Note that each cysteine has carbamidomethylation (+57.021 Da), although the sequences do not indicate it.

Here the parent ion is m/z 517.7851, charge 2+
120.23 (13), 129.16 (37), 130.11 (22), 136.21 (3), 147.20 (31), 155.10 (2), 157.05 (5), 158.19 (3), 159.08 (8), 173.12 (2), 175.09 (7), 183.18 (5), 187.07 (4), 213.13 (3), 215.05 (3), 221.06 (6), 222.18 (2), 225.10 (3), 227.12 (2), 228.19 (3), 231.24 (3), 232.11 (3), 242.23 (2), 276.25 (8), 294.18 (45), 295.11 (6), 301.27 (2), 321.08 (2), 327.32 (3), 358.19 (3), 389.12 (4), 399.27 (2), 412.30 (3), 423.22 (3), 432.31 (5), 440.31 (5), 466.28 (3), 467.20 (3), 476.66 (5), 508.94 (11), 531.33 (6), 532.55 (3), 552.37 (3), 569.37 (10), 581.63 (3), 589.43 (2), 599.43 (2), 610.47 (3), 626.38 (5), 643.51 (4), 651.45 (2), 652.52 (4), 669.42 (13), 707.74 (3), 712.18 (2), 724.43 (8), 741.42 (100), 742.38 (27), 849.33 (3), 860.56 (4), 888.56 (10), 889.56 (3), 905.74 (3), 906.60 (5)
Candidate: RLGIEGDFK (confident)
PTMs: none
Molecular formula: C46H75N13O14
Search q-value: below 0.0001
Measured neutral mass: 1033.556 Da
Annotated peaks:
120.23	imm. F
129.16	a1
147.20	y1
242.23	a2
276.25	y2-H2O or b5-H2O²⁺
294.18	y2
327.32	b3
412.30	a4
423.22	b4-NH3
440.31	b4
466.28	y4
508.94	precursor-H2O²⁺
552.37	b5-NH3
569.37	b5
626.38	b6
724.43	b7-NH3
741.42	b7
742.38	b7 M+1
888.56	b8
889.56	b8 M+1

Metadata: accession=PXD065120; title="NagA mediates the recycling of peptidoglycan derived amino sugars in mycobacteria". The sample derives from Mycolicibacterium smegmatis. Digested with trypsin. Spectrometer: Orbitrap Fusion. Expect fragment mass errors of up to 0.5 m/z.